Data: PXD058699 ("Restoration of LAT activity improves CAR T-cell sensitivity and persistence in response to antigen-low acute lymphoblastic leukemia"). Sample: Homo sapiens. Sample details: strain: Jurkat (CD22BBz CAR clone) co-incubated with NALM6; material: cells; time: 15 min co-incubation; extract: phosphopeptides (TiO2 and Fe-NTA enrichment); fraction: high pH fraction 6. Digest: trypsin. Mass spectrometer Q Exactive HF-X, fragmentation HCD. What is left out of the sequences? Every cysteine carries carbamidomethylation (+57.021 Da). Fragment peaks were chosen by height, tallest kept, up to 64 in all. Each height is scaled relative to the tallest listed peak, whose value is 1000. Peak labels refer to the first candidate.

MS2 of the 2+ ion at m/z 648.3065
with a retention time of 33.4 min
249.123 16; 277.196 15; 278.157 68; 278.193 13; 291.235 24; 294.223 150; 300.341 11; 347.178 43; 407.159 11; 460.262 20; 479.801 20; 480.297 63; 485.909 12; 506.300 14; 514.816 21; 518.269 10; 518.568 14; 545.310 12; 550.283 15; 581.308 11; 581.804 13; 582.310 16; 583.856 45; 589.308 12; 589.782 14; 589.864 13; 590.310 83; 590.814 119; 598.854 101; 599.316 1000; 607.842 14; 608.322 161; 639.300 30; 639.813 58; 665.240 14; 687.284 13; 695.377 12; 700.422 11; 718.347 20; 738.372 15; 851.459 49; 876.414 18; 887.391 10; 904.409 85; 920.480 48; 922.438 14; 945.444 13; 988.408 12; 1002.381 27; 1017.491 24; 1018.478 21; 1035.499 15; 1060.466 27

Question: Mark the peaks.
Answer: 277.196 (y2-17), 278.157 (b2), 294.223 (y2), 347.178 (b3-98), 460.262 (b4-98), 589.308 (b5-98), 599.316 (p-98^2+), 639.300 (p-18^2+), 687.284 (b5), 718.347 (b6-98), 738.372 (y6), 851.459 (y7), 904.409 (b8-98), 920.480 (y8-98), 1002.381 (b8), 1017.491 (b9-98), 1035.499 (y9-98)

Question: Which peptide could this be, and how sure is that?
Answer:
#1 R(+6)DS(ph)LEEGELR(+6), confident